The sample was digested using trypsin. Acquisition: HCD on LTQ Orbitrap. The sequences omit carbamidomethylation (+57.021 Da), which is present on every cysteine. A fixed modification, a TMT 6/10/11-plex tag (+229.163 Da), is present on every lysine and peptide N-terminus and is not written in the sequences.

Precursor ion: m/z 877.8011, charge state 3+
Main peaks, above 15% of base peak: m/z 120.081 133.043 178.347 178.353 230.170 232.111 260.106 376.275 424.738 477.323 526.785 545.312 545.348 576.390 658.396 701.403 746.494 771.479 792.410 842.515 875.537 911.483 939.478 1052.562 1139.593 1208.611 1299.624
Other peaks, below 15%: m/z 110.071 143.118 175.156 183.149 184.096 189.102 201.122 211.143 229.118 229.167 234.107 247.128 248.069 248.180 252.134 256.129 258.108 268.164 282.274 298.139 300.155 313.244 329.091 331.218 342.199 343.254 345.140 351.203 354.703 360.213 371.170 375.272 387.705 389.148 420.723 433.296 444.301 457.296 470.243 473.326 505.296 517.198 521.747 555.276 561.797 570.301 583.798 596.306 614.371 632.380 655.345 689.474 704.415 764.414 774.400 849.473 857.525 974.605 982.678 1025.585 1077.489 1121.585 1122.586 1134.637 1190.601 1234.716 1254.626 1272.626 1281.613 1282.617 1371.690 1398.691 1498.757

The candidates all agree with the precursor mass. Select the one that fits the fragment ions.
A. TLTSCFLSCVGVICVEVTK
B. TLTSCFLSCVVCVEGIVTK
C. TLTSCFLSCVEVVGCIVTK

Option B. b and y ion matches: 13 for A, 18 for B and 14 for C.

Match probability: 99%
Assigned peaks: 120.081: imm F; 133.043: imm C(cam); 201.122: int(LS); 229.118: int(VE); 230.170: whole tag; 232.111: int(CV-CO); 248.069: int(SC); 260.106: int(CV); 300.155: int(EGI); 331.218: b1; 376.275: y1; 389.148: int(CVE); 444.301: b2; 477.323: y2; 545.348: b3; 576.390: y3; 614.371: b4-H2O; 632.380: b4; 689.474: y4; 746.494: y5; 764.414: a5; 774.400: b5-H2O; 792.410: b5; 857.525: y6-H2O; 875.537: y6; 911.483: y14-H2O++; 939.478: b6; 974.605: y7; 1052.562: b7; 1121.585: b8-H2O; 1134.637: y8; 1139.593: b8; 1281.613: b9-H2O; 1282.617: b9-H2O M+1; 1299.624: b9; 1398.691: b10